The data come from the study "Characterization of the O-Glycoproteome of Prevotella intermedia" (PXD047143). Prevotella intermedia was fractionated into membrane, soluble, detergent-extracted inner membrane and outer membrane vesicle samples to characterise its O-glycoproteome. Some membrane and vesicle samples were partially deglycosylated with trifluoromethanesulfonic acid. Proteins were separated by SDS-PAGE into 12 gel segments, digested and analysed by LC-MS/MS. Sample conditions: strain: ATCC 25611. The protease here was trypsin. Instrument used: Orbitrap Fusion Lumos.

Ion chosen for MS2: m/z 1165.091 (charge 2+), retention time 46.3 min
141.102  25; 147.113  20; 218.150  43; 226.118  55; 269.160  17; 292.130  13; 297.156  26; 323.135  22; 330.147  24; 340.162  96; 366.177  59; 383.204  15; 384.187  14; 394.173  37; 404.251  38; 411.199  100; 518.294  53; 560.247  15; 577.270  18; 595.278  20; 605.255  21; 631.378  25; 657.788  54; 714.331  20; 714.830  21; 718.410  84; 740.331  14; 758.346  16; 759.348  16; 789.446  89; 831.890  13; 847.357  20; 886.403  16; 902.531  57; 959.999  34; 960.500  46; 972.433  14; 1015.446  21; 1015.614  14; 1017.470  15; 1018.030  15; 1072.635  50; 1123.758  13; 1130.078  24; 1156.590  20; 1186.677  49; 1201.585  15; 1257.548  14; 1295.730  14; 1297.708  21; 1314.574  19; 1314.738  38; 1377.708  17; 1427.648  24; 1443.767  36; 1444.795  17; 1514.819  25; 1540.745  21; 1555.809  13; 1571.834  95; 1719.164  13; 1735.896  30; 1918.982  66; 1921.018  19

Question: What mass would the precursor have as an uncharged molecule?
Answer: 2328.167 Da = 2 × (m/z − 1.00728).

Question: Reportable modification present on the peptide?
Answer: No modifications to list.

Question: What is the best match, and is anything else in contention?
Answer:
* APGANPSYGAEQNGLLASLNSVAK (0.98)

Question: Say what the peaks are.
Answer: a2 141.102; y1 147.113; y2 218.150; b3 226.118; a4 269.160; int. YGA 292.130; b4 297.156; int. PGAN 340.162; a5 383.204; b5-NH3 394.173; y4 404.251; b5 411.199; y5 518.294; b7-H2O 577.270; b7 595.278; int. PSYGAE 605.255; y6 631.378; y7 718.410; b8-H2O 740.331; b8 758.346; y8 789.446; b10 886.403; y9 902.531; y19²⁺ 959.999; y19²⁺ isotope 960.500; b11 1015.446; y10 1015.614; y11 1072.635; parent-NH3²⁺ 1156.590; y12 1186.677; b13 1257.548; y13-NH3 1297.708; b14 1314.574; y13 1314.738; b15 1427.648; y14 1443.767; y15 1514.819; b16 1540.745; y16 1571.834; y19 1918.982

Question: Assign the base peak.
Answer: The identity of the m/z 411.199 peak is b5: the first 5 residues (APGAN), charge 1+.

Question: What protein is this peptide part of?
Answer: Formate acetyltransferase (pflB, A0A2G8I7X0), residues 622 to 645; number of other genes with the same peptide: 2.